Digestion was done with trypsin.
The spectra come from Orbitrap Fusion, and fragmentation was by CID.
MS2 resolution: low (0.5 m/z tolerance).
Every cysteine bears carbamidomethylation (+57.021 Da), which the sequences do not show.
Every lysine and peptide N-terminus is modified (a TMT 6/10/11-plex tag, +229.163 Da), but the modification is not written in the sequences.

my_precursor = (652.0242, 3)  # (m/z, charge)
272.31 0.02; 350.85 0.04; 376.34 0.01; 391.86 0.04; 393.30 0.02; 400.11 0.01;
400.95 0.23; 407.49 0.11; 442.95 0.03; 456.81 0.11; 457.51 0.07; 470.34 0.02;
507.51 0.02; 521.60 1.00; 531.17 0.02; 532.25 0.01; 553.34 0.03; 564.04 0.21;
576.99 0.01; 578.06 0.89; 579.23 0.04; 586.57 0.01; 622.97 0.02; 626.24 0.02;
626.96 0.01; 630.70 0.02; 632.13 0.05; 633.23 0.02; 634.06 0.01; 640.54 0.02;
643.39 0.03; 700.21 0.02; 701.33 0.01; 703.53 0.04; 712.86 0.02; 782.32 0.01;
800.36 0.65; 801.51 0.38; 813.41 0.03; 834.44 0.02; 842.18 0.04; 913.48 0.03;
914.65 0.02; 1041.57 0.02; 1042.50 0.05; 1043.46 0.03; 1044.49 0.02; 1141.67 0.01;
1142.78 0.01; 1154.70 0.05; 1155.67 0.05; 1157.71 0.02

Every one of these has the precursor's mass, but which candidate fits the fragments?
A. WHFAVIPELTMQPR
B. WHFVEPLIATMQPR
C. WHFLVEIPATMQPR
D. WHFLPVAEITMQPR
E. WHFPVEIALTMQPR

C

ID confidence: confident
Peak labels:
  350.85 b3²⁺
  391.86 y7-H2O²⁺
  400.95 y7²⁺
  407.49 b4²⁺
  456.81 b5²⁺
  457.51 y8²⁺
  521.60 y9²⁺ or b6²⁺
  531.17 y4
  553.34 b2
  578.06 b7²⁺
  632.13 y5
  633.23 y5 M+1
  800.36 y7
  801.51 y7 M+1
  813.41 b4
  842.18 b12²⁺
  913.48 y8
  914.65 y8 M+1
  1042.50 y9
  1043.46 y9 M+1
  1154.70 b7